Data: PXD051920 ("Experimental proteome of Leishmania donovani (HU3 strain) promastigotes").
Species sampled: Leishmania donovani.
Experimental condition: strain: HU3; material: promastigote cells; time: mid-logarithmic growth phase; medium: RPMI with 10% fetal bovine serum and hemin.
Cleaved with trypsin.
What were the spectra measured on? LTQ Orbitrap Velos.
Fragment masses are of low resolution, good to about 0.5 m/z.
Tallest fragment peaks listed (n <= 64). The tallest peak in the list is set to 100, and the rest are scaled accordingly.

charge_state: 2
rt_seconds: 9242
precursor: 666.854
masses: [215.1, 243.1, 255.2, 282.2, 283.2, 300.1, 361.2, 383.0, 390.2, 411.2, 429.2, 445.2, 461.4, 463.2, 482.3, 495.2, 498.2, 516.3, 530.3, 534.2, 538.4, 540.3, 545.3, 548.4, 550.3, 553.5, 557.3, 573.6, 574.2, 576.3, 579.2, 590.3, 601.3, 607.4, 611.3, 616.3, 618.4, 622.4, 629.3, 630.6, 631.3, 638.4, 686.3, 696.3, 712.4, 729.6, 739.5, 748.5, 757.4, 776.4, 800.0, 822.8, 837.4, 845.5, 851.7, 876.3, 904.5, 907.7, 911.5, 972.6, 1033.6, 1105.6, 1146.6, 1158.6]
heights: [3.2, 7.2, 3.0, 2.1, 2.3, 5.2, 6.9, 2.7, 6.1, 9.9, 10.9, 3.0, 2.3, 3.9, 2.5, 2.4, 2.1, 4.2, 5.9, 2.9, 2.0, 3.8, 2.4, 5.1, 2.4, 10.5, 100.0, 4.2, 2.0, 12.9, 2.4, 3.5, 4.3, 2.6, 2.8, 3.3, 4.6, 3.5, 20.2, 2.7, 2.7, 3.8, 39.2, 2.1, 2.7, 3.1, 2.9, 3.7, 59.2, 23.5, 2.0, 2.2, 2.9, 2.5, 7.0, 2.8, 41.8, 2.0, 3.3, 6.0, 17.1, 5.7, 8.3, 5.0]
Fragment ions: [(361.2, "y2 +WR"), (557.3, "y4 +PV"), (686.3, "y5 +E"), (757.4, "y6 +A"), (904.5, "y7 +F"), (1033.6, "y8 +E"), (1146.6, "y9 +I"), (300.1, "b3 +SVI"), (429.2, "b4 +E"), (576.3, "b5 +F"), (776.4, "b7 +AE"), (972.6, "b9 +PV"), (1158.6, "b10 +W"), (540.3, "y4-NH3"), (282.2, "b3-H2O"), (411.2, "b4-H2O"), (629.3, "b6-H2O")]
Best match: SVIEFAEPVWR - 99%
Modified residues: none
Formula: C63H93N15O17
Monoisotopic mass: 1331.6874 Da
Backbone bonds with an ion: 8 of 10
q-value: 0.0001
Neutral mass: 1331.693 Da
Residues whose order the peaks leave open: S1-V2, P8-V9